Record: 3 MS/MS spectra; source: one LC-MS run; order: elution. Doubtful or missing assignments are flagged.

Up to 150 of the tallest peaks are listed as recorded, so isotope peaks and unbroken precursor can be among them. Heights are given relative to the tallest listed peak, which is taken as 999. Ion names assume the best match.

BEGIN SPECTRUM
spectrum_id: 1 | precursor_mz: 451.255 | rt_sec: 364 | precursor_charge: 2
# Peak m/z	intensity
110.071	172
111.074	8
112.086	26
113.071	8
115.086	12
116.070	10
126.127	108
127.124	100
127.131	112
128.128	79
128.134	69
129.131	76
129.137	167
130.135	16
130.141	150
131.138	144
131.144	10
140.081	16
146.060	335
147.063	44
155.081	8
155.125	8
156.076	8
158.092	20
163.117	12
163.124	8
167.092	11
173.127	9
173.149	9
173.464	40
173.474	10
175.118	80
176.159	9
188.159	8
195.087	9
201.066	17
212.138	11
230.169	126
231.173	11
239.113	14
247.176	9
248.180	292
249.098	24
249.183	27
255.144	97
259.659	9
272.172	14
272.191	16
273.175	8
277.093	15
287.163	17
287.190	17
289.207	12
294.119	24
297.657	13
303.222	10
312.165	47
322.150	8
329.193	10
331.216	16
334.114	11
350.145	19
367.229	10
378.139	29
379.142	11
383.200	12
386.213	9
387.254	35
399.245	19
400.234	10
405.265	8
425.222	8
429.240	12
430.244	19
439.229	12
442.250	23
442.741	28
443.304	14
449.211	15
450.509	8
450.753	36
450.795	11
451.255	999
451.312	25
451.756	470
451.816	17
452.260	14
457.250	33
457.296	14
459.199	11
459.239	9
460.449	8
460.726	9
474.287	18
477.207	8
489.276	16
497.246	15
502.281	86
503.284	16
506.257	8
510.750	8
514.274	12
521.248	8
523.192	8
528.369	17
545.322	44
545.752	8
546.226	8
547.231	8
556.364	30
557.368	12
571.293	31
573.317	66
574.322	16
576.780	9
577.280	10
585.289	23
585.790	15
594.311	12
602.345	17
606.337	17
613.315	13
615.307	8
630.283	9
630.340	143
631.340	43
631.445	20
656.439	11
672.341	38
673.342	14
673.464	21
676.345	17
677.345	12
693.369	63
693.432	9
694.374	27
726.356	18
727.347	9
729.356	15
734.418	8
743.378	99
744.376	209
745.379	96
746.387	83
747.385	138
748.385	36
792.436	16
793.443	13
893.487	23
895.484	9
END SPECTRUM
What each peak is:
175.12  y1
272.17  y2
329.19  y3
514.27  y5
571.29  y6
331.22  b1
502.28  b3
573.32  b4
630.34  b5
158.09  y1-NH3
255.14  y2-NH3
312.17  y3-NH3
383.20  y4-NH3
497.25  y5-NH3
613.32  b5-NH3
303.22  a1
474.29  a3
545.32  a4
602.35  a5
442.25  precursor-H2O(2+)
442.74  precursor-NH3(2+)
451.26  precursor(2+)
112.09  Imm-R-NH3
230.17  whole tag
126.13  reporter ion
127.12  reporter ion
127.13  reporter ion
128.13  reporter ion
128.13  reporter ion
129.13  reporter ion
129.14  reporter ion
130.14  reporter ion
130.14  reporter ion
131.14  reporter ion
131.14  reporter ion
231.17  whole tag+i
451.76  precursor(2+)+i
452.26  precursor(2+)+2i
503.28  b3+i
574.32  b4+i
631.34  b5+i
Best candidate: (tmt)-TGNAGPR (confidence 80%)

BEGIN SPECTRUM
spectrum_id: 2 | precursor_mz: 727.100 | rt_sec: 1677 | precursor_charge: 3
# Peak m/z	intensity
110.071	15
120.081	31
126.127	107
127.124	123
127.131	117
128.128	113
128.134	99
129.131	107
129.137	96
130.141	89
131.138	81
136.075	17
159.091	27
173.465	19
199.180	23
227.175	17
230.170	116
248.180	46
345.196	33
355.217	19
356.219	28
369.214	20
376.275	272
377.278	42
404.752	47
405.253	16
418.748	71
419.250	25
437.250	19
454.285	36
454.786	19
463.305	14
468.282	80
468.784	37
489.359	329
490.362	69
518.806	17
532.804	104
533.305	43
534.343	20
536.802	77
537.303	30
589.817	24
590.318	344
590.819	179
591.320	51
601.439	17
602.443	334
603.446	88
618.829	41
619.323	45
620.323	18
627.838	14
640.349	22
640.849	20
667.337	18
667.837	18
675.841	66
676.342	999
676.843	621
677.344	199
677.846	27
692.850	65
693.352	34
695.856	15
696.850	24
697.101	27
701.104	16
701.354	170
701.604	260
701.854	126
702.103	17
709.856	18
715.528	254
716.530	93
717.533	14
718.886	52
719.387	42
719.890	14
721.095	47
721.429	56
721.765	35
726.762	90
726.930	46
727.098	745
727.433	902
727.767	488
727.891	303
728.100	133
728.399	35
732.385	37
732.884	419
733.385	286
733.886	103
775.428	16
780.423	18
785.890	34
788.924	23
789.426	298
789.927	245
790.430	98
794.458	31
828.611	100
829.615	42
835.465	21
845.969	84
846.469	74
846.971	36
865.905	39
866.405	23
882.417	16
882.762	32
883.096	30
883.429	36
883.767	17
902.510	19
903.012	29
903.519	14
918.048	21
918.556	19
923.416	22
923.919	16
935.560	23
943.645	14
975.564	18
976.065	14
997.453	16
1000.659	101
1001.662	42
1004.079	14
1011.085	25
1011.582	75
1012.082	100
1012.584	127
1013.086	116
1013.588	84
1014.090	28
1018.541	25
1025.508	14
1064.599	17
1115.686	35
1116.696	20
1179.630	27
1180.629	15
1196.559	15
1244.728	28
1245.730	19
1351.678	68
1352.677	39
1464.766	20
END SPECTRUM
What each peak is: -
Best candidate: unknown

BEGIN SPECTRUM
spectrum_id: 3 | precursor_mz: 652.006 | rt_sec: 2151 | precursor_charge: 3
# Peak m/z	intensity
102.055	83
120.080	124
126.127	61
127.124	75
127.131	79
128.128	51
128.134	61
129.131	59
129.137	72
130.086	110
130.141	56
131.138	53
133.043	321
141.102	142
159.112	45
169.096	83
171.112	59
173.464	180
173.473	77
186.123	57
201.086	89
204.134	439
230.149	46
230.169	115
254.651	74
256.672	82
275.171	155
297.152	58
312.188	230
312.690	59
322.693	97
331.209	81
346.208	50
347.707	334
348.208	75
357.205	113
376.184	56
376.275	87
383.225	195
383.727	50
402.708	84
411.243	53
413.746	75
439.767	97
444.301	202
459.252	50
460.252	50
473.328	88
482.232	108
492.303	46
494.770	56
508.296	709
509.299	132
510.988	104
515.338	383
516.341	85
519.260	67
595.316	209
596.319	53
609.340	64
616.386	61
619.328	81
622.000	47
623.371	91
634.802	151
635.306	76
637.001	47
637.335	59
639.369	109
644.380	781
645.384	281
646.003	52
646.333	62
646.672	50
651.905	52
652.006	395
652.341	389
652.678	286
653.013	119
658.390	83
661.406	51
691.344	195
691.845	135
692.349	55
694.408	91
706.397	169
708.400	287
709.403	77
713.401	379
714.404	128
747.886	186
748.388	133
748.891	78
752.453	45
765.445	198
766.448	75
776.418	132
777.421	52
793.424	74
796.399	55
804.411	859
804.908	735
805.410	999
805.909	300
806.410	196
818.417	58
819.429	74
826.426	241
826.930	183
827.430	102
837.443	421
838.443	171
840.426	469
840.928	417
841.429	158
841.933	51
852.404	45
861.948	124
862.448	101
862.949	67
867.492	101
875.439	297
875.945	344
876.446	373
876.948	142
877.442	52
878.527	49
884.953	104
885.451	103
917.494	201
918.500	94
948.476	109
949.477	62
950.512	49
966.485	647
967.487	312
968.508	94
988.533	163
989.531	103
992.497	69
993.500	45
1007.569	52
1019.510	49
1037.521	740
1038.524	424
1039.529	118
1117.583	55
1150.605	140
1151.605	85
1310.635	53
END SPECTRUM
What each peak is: -
Best candidate: no peptide assigned

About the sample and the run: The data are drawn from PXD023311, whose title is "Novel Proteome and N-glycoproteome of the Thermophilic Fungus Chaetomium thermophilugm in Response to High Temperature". Taxonomy: Thermochaetoides thermophila. Experimental condition: strain: CGMCC 3.17990; material: mycelium; medium: CCM medium; time: 3 days growth; temperature: 30, 50 and 55 °C mixed in one TMT set; fraction: 18. The digesting enzyme was trypsin. Fragmentation: HCD; instrument: Q Exactive Plus.